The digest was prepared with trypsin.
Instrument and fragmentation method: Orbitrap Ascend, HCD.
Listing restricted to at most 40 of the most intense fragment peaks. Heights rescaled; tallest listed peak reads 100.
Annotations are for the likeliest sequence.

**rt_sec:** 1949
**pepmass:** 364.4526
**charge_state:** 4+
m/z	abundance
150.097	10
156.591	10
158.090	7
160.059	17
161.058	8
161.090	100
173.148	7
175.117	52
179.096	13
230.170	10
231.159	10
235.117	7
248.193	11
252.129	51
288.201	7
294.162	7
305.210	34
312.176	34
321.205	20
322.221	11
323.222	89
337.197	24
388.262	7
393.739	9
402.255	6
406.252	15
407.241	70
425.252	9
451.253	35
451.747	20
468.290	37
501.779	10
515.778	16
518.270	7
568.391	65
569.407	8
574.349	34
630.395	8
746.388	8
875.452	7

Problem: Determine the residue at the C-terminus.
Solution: Arginine, symbol R.

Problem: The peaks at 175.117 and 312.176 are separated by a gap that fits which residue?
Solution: A residue mass of 137.059, that of histidine (H), matches the observed gap of 137.059.

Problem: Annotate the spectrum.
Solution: y(2)^2+ at 156.591; y(1)-NH3 at 158.090; y(1) at 175.117; b(1)^2+ at 231.159; y(2)-H2O at 294.162; intact tag at 305.210; y(2) at 312.176; b(3)^2+ at 337.197; b(4)^2+ at 393.739; b(5)^2+ at 451.253; b(6)^2+ at 515.778

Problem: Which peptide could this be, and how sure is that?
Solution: [+304.2071]-RPDLDEIHR
Confidence: high

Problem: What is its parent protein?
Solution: Zinc finger protein 593 (ZNF593, O00488, Homo sapiens), residues 25 to 33 (other genes whose proteins hold it: 1).